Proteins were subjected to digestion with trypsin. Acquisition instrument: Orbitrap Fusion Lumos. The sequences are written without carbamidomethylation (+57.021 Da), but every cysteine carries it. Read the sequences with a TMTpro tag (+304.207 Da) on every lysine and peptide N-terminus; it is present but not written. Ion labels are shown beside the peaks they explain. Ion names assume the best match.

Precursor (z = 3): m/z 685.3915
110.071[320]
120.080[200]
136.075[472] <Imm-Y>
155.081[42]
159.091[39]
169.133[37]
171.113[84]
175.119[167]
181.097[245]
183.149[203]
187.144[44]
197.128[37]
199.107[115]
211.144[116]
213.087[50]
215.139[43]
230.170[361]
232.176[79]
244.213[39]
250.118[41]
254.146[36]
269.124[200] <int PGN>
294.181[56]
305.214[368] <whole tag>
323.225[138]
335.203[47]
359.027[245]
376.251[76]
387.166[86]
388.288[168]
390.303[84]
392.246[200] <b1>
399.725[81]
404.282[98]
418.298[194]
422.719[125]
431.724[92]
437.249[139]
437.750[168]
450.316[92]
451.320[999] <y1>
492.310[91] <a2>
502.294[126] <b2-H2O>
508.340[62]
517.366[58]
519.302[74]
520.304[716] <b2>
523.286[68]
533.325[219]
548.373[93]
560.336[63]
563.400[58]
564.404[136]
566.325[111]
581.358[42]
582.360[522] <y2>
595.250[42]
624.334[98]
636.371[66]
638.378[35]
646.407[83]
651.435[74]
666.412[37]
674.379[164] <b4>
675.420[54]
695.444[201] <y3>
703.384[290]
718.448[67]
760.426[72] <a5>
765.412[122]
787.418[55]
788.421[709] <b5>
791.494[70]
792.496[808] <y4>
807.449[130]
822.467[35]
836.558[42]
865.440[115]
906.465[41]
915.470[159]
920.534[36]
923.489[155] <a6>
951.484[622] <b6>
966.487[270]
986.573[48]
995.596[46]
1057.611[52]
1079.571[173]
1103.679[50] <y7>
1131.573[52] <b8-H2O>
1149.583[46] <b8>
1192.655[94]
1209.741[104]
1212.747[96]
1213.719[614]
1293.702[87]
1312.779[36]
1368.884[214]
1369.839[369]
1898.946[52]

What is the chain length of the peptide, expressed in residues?
13 residues in total.

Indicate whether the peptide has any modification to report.
No modifications to list.

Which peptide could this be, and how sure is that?
SQPGNYPTLPLMK (prob. 99%)

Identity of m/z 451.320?
The peak at m/z 451.320 is assigned to y1, which represents the last residue (K), charge 1+.